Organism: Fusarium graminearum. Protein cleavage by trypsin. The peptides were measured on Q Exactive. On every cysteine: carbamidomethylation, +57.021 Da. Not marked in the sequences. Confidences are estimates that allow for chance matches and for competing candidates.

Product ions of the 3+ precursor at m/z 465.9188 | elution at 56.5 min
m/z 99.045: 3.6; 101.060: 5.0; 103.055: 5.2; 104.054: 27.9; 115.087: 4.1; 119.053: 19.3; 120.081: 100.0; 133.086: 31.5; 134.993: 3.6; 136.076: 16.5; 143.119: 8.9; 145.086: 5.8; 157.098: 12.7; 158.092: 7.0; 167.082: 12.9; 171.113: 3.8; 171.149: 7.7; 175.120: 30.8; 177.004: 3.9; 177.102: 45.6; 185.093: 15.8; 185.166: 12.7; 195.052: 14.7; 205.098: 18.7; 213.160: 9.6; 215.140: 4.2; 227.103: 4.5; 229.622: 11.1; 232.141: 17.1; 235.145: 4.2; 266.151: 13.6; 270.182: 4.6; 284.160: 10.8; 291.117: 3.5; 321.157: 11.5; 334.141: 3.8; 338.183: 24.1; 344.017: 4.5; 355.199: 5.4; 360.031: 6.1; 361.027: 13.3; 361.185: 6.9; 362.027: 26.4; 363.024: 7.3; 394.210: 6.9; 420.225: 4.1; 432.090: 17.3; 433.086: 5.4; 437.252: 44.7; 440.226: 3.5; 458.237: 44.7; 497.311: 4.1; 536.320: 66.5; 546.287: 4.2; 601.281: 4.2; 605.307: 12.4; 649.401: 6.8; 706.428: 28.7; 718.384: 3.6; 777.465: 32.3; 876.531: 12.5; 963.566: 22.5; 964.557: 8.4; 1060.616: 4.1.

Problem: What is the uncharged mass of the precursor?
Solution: M = (m/z − 1.00728) × 3 = 1394.735 Da.

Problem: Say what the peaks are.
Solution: 104.05 Imm-M, 120.08 Imm-F, 136.08 Imm-Y, 143.12 int VA-28, 157.10 int PS-28, 158.09 y1-17, 167.08 int PS-18, 171.11 int VA, 175.12 y1, 177.10 a2, 185.09 int PS, 185.17 int IV-28, 205.10 b2, 213.16 int IV, 266.15 int PSV-18, 270.18 int GIV, 284.16 int PSV, 321.16 y2-17, 338.18 y2, 355.20 int PSVA, 420.23 y3-17, 437.25 y3, 536.32 y4, 601.28 b6-18, 649.40 y5, 706.43 y6, 777.47 y7, 876.53 y8, 963.57 y9, 1060.62 y10

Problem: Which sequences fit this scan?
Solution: GFMPSVAGIVVYR (almost certain, 99%)

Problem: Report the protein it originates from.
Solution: ADP/ATP translocase (FUG_LOCUS355984, A0A2H3FKN8, Gibberella zeae), residues 185 to 197 (shared; other genes: 1).

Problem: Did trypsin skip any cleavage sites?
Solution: No, none.